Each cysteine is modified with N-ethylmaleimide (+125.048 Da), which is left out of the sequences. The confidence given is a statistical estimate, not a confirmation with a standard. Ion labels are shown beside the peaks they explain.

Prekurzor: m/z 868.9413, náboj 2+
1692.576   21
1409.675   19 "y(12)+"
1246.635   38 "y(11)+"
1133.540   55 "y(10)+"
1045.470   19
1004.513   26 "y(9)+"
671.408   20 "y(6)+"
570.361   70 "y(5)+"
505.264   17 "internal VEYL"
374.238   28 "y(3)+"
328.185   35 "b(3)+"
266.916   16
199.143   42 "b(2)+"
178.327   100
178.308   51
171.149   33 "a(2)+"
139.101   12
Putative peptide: VVEYLEDM[Oxidation]ATPVNLK
Match probability: 0.99
Formula: C77H125N17O26S
Theoretical neutral mass: 1735.8702 Da
Mass error: -1.3 ppm
Share of listed intensity explained: 64%
Measured neutral mass: 1735.868 Da
Order taken from the database: D7-A9, P11-V12, N13-K15

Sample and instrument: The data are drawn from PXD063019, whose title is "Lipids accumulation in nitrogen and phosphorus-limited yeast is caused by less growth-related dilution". Organisms in this study: Yarrowia lipolytica and Rhodotorula toruloides. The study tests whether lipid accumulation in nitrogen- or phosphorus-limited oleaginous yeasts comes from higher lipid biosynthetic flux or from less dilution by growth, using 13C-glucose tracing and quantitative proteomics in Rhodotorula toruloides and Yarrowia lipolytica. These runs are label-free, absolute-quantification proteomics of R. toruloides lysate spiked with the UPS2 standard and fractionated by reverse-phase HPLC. Sample conditions: strain: IFO0880; material: cells; method: label-free data-dependent acquisition, Orbitrap Fusion Lumos. Digested with trypsin. Fragmentation: HCD.